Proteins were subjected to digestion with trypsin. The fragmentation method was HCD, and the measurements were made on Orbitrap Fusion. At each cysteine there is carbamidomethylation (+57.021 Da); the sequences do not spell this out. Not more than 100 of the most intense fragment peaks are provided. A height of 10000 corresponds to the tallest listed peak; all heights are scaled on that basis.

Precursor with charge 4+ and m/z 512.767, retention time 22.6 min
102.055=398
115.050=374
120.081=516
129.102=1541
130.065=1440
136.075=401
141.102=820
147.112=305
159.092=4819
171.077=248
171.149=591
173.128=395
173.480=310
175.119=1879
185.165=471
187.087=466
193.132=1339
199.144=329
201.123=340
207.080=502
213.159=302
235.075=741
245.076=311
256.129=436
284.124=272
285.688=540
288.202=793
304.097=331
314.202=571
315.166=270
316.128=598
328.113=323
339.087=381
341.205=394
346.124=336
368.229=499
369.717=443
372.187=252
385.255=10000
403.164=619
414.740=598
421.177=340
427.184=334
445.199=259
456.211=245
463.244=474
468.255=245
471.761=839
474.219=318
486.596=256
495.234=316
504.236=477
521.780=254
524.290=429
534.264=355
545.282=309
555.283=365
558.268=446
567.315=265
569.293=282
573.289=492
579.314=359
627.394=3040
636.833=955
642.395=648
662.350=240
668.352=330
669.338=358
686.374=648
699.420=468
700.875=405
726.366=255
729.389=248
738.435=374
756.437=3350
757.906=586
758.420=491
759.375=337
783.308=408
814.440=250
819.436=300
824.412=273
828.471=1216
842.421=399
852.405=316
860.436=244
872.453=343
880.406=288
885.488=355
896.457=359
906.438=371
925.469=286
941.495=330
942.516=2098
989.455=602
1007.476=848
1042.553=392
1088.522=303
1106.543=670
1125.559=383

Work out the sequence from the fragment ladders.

For the precursor at m/z 512.767 in charge state 4+, the neutral mass is 2047.039 Da.

y ions, from the C-terminus, starting at water plus a proton (19.018):
y1 175.119: +156.101 = R
y2 288.202: +113.083 = L/I
y3 385.255: +97.053 = P
y? 627.394: +242.139 = maybe E + L/I, or K + N; order not shown
y? 756.437: +129.043 = E
y? 942.516: +186.079 = W
MH+ - last y ion: 1105.53 = an unassigned stretch

The b series goes from the N-terminus, and its starting value is a proton (1.007):
b2 235.075: +234.068 = maybe M(+15.99) + S; order not shown
b4 421.177: +186.102 = maybe S + V; order not shown
b5 534.264: +113.087 = L/I
b6 662.350: +128.086 = K
b8 906.438: +244.088 = maybe D + E, or M(+15.99) + P; order not shown
b9 1007.476: +101.038 = T
b10 1106.543: +99.067 = V

These singly charged ions give only part of the sequence: [234.068 Da][186.102 Da]LK[244.088 Da]TVWE[242.139 Da]PLR. Read L as L or I.

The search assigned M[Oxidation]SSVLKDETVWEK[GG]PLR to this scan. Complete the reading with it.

234.068: M[Oxidation]S, 234.067 by calculation
186.102: SV, 186.100 by calculation
244.088: DE, 244.070 by calculation
242.139: K[GG], 242.138 by calculation
Total: 2047.041 Da calculated, 2047.039 Da from the precursor.

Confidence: 99%
Fragment assignments: 175.119 [y_1], 288.202 [y_2], 385.255 [y_3], 193.132 [y_3++], 627.394 [y_4], 314.202 [y_4++], 756.437 [y_5], 942.516 [y_6], 471.761 [y_6++], 757.906 [y_11++], 814.440 [y_12++], 235.075 [b_2], 421.177 [b_4], 534.264 [b_5], 662.350 [b_6], 906.438 [b_8], 1007.476 [b_9], 504.236 [b_9++], 1106.543 [b_10], 368.229 [y_3-NH3], 738.435 [y_5-H2O], 369.717 [y_5-H2O++], 463.244 [y_6-NH3++], 171.077 [b_2-CH4SO], 304.097 [b_3-H2O], 403.164 [b_4-H2O], 759.375 [b_7-H2O], 842.421 [b_8-CH4SO], 445.199 [b_8-NH3++], 989.455 [b_9-H2O], 495.234 [b_9-H2O++], 1088.522 [b_10-H2O], 207.080 [a_2], 173.128 [int. TV-CO], 185.165 [int. VL-CO], 201.123 [int. TV], 213.159 [int. VL], 245.076 [int. DE], 316.128 [int. WE], 328.113 [int. DET-H2O], 346.124 [int. DET], 372.187 [int. EK[GG]], 474.219 [int. KDET], 558.268 [int. WEK[GG]], 102.055 [imm(E)], 159.092 [imm(W)]